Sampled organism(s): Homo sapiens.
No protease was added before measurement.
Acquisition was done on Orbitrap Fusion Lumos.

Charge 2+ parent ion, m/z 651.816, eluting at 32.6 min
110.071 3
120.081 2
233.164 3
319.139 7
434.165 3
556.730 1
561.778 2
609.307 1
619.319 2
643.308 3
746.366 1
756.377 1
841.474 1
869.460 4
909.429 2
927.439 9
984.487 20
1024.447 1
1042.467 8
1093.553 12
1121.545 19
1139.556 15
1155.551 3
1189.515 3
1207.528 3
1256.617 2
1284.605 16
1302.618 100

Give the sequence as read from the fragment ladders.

The precursor is at m/z 651.816, its charge is 2+, and its neutral mass is 1301.617 Da.

y series read C-terminus first; origin at water plus a proton (19.018):
y2 319.139: +300.121 = a gap that fits H + Y, or N + W (order open)
y3 434.165: +115.026 = D
y? 927.439: +493.274 = a gap, not read here
y? 1042.467: +115.028 = D
y? 1155.551: +113.084 = L/I
Last y -> MH+ (whole peptide): 147.07 = F

b ions: N-terminus first, starting mass one proton (1.007):
b? 619.319: +618.312 = a gap, not read here
b? 756.377: +137.058 = H
b? 869.460: +113.083 = L/I
b? 984.487: +115.027 = D
b? 1121.545: +137.058 = H
Gap between the last b ion and the whole peptide (MH+, less water): 163.07 = Y

Given the precursor mass, the b ion at 619.319 and the y ion at 927.439 break bonds that are 243.13 apart: a gap that fits D + K, or R + S (order open)

Result: FLD{243.13}HLDHY, incomplete where a mass is shown. L stands for leucine or isoleucine, which have the same mass.

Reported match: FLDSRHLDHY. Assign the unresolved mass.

Gap 243.13 -> SR (243.133)
Calculated mass 1301.615 Da; observed 1301.617 Da.

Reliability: secure
Identified fragments: 110.071: imm H, 120.081: imm F, 233.164: a2, 319.139: y2, 434.165: y3, 619.319: b5, 756.377: b6, 869.460: b7, 909.429: y7-H2O, 927.439: y7, 984.487: b8, 1042.467: y8, 1093.553: a9, 1121.545: b9, 1155.551: y9, 1302.618: parent